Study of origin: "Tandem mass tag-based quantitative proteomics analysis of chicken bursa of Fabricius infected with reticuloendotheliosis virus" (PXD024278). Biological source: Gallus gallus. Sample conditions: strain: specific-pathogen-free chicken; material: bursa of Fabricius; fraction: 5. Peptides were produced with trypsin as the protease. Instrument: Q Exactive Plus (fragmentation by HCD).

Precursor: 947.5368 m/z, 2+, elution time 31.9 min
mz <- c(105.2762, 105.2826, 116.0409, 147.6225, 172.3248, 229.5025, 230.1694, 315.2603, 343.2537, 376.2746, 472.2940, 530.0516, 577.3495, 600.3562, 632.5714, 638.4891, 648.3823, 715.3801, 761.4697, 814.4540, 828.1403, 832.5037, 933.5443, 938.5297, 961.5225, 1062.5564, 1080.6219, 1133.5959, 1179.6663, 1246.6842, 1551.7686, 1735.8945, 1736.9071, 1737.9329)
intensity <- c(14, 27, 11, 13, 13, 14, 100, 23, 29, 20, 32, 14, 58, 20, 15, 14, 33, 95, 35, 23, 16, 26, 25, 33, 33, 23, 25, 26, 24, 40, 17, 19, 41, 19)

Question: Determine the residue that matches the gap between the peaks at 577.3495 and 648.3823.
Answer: Peak-to-peak difference 71.0328; matches alanine (A), residue mass 71.0371.

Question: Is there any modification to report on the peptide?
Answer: Yes, namely a TMT 6/10/11-plex tag on the N-terminus and a TMT 6/10/11-plex tag on K14.

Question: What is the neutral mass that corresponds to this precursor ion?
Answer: The expression (m/z − 1.00728) × 2 evaluates to 1893.059 Da.

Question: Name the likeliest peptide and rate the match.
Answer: (tmt)-LEQDVFTALAGSGK(tmt)
Confidence: secure, 99%

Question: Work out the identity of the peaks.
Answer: 230.1694 cleaved tag, 715.3801 b4, 577.3495 y4, 1246.6842 b9, 761.4697 y6, 961.5225 b6, 648.3823 y5, 938.5297 p-H2O++, 472.2940 b2, 343.2537 b1, 1133.5959 b8, 832.5037 y7, 1080.6219 y9, 933.5443 y8, 814.4540 b5, 1062.5564 b7, 315.2603 a1, 600.3562 b3, 376.2746 y1

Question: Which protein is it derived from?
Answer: GDP-mannose pyrophosphorylase A (GMPPA, F1NYN9), residues 230 to 243.